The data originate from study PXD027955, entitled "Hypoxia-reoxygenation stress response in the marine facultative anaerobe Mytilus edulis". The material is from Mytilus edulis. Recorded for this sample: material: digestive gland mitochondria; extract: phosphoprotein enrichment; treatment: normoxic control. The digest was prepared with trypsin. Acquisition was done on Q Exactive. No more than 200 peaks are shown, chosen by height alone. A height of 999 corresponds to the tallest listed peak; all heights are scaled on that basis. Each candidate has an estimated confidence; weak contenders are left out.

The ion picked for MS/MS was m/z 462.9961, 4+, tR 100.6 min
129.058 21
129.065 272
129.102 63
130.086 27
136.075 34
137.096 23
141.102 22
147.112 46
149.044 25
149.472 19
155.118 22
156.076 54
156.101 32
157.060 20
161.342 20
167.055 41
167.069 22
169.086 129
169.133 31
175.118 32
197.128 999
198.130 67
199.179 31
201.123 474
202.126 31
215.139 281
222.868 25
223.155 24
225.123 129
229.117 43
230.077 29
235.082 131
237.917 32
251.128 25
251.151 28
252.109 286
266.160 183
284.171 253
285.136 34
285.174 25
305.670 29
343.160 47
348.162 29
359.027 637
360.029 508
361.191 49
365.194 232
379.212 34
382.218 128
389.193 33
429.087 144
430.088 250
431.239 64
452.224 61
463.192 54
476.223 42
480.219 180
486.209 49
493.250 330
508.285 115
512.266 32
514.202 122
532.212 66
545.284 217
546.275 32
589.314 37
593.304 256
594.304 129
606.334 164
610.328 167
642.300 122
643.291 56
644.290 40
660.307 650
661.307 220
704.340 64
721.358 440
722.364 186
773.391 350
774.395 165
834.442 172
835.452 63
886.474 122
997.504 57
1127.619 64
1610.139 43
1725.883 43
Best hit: EIDINHLQIIDNFHK
Probability correct: 99%
Intensity explained: 36%; Bond coverage: 8 of 14; Source protein: CYFIP (MEDL_13095, A0A8S3QUP6); Protein positions: 975-989; Organism: Mytilus edulis
Assignments: 129.102: y1-H2O; 130.086: y1-NH3; 147.112: y1; 215.139: a2; 225.123: b2-H2O; 266.160: y2-H2O; 284.171: y2; 285.174: y2 M+1; 343.160: int(DIN); 365.194: int(INH); 431.239: y3; 480.219: int(DINH); 493.250: int(NHLQ); 514.202: int(DNFH); 545.284: y4; 642.300: y5-H2O; 660.307: y5; 661.307: y5 M+1; 704.340: b6-H2O; 773.391: y6; 774.395: y6 M+1; 886.474: y7; 997.504: y8-NH3; 1127.619: y9